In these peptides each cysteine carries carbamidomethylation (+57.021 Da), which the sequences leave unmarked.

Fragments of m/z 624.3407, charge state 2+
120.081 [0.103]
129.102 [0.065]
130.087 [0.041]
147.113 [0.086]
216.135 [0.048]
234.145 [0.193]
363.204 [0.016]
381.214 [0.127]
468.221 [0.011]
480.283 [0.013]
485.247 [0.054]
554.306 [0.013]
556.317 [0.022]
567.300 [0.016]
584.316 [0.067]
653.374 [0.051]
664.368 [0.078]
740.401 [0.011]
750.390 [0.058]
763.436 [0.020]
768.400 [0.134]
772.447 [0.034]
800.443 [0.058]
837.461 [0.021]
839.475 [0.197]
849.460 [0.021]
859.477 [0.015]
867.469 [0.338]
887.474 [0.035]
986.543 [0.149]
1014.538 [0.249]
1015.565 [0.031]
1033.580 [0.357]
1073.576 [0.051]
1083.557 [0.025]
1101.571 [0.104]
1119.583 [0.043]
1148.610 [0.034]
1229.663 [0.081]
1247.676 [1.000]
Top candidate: VN[+0.9840]NRVPSVFSK, near certain, 99%
Modified residues: deamidation on N2
Formula: C55H90N16O17
Calculated mass: 1246.6670 Da
Precursor error: -0.1 ppm
Share of listed intensity explained: 91%
Bond coverage: 8 of 10
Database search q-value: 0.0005
Residues the ladder does not order: N3-R4, P6-S7
Peak assignments: 120.081: immonium F; 129.102: y1-H2O; 130.087: y1-NH3; 147.113: y1; 216.135: y2-H2O; 234.145: y2; 363.204: y3-H2O; 381.214: y3; 468.221: b4-NH3; 480.283: y4; 485.247: b4; 556.317: a5; 584.316: b5; 664.368: y6; 740.401: a7; 750.390: b7-H2O; 763.436: y7; 768.400: b7; 839.475: a8; 849.460: b8-H2O; 867.469: b8; 986.543: a9; 1014.538: b9; 1015.565: y9-H2O; 1033.580: y9; 1073.576: a10; 1083.557: b10-H2O; 1101.571: b10; 1148.610: y10; 1247.676: p

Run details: Organisms in this study: Spodoptera frugiperda and Trichoplusia ni. Conditions of this sample: strain: High Five; material: cells; extract: tryptic peptides, high pH reversed-phase prefractionated; method: MaxQuant Andromeda peak list, HCD FTMS. The digesting enzyme was trypsin. Note that fragments of known charge are reported as if singly charged.